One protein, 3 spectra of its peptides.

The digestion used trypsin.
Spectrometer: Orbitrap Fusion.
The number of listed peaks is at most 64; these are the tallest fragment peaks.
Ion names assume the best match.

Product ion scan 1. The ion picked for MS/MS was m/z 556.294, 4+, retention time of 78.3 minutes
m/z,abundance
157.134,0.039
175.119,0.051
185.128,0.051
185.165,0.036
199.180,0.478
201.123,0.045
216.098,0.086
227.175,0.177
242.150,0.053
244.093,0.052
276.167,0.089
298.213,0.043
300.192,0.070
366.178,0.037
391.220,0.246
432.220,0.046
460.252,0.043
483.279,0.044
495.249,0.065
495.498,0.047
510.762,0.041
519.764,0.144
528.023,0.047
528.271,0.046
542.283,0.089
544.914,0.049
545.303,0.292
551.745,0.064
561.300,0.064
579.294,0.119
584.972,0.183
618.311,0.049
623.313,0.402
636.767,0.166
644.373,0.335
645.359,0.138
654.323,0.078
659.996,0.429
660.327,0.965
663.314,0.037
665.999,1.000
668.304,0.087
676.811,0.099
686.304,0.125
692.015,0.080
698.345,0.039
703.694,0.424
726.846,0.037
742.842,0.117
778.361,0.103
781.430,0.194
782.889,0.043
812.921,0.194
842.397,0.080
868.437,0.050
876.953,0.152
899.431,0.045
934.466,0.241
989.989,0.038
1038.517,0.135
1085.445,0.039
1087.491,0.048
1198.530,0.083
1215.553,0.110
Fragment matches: y1 (175.119); y3 (432.220); y4 (545.303); y5 (644.373); y6 (781.430); y6^2 (391.220); y8^2 (483.279); y14^2 (812.921); y14^3 (542.283); y15^2 (876.953); y15^3 (584.972); y16^2 (934.466); y16^3 (623.313); y17^3 (665.999); y18^3 (703.694); y18^4 (528.023); b2 (227.175); y15-NH3^2 (868.437); y17-NH3^2 (989.989); a2 (199.180); int. AI-CO (157.134); int. AI (185.128); int. QD-CO (216.098); int. LQ (242.150); int. QD (244.093); y18^4 iso1 (528.271)
Ranked matches:
#1 ILQDQGSTREEAIHVLQER: confident, 99%

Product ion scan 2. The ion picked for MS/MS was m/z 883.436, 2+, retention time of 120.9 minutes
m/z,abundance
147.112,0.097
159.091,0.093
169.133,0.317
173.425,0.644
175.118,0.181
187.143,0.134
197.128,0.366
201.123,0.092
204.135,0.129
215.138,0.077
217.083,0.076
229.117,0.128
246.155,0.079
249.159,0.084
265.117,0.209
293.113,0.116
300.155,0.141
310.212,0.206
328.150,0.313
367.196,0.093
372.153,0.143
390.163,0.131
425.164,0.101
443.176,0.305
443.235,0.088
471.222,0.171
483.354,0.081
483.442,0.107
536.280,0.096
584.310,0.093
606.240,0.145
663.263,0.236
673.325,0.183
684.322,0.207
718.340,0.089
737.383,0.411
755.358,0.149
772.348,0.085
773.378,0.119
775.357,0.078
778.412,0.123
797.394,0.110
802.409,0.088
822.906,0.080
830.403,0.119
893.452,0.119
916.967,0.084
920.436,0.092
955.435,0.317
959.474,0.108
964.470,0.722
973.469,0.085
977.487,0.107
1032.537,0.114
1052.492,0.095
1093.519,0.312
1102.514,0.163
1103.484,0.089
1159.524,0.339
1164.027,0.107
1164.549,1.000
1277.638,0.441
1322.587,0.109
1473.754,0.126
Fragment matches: y1 (175.118); y4 (536.280); y6 (778.412); y8 (964.470); y9 (1093.519); y10 (1164.549); y11 (1277.638); y13 (1473.754); y13^2 (737.383); b2 (293.113); b3 (390.163); b3-H2O (372.153); b4-H2O (471.222); b5-H2O (584.310); a2 (265.117); int. GEI (300.155); int. PVI (310.212)
Ranked matches:
#1 EYPVIAEGEIEFVDR: confident, 99%

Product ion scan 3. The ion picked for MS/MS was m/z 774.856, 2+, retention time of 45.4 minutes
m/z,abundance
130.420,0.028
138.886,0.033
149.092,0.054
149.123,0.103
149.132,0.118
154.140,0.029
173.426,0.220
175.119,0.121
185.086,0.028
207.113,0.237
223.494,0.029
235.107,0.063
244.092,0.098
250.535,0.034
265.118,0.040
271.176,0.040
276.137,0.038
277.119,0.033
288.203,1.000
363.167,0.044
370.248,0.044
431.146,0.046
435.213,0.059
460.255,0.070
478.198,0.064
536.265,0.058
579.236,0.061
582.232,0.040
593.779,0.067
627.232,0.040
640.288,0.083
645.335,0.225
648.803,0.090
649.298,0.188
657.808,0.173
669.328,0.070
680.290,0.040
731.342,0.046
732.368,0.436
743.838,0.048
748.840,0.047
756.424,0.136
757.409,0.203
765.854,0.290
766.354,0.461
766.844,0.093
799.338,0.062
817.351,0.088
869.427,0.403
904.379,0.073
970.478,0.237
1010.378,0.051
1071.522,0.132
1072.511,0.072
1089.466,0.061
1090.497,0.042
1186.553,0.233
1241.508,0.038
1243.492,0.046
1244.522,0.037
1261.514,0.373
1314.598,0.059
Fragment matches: y1 (175.119); y2 (288.203); y4 (460.255); y6 (645.335); y7 (732.368); y8 (869.427); y8^2 (435.213); y9 (970.478); y10 (1071.522); y10^2 (536.265); y11 (1186.553); y11^2 (593.779); y12 (1314.598); y12^2 (657.808); y13^2 (731.342); b2 (235.107); b3 (363.167); b4 (478.198); b5 (579.236); b6 (680.290); b7 (817.351); b8 (904.379); b10 (1089.466); b12 (1261.514); y2-NH3 (271.176); y12-H2O^2 (648.803); y12-NH3^2 (649.298); b7-H2O (799.338); b12-H2O (1243.492); a2 (207.113); precursor-H2O^2 (765.854); precursor-NH3^2 (766.354); int. QD (244.092); int. FQ (276.137)
Ranked matches:
#1 SFQDTTHSGQGDLR: confident, 99%

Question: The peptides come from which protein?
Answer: Alpha,alpha-phosphotrehalase (treC, A0ABV1D0W0, Enterocloster hominis).

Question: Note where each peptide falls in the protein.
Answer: SFQDTTHSGQGDLR (16-29), ILQDQGSTREEAIHVLQER (386-404), EYPVIAEGEIEFVDR (464-478).

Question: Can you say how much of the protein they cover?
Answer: They cover 48 of 581 residues (8%).